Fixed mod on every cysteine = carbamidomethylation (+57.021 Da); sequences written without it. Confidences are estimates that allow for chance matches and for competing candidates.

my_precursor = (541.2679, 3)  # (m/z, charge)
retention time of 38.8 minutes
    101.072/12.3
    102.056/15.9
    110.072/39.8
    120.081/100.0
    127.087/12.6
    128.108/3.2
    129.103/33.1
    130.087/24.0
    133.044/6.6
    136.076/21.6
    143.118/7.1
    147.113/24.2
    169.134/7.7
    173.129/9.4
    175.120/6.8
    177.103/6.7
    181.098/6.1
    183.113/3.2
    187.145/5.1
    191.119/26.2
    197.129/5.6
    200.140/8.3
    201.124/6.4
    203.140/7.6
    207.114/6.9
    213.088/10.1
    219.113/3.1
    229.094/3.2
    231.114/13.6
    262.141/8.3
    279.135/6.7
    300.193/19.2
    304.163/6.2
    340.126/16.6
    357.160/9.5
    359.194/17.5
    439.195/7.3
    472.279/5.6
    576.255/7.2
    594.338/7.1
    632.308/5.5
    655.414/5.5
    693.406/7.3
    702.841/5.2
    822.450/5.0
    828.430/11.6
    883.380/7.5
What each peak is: 110.072 H immonium, 120.081 F immonium, 129.103 y1-H2O+, 130.087 y1-NH3+, 133.044 C(cam) immonium, 147.113 y1+, 169.134 internal PV-CO, 191.119 a2+, 197.129 internal PV, 213.088 internal PD, 219.113 b2+, 262.141 y2+, 340.126 internal SDH, 357.160 internal PVC, 359.194 y3+, 439.195 internal SDHV, 472.279 y4+, 632.308 y5+, 828.430 y7+
Peptide candidates:
#1 AFSDHVHPVCLPDK - secure, 99%
Mods: only the fixed ones; Formula: C72H108N20O21S; Precursor error: +6.2 ppm; Share of listed intensity explained: 61%; Bond coverage: 7 of 13; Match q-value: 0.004; Termini: one end was not made by the enzyme

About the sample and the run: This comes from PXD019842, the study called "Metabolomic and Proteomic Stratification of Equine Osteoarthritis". The sample comes from Equus caballus. Sample conditions: material: synovial fluid; extract: ProteoMiner depleted. Proteins were proteolysed with trypsin. Instrument | Q Exactive.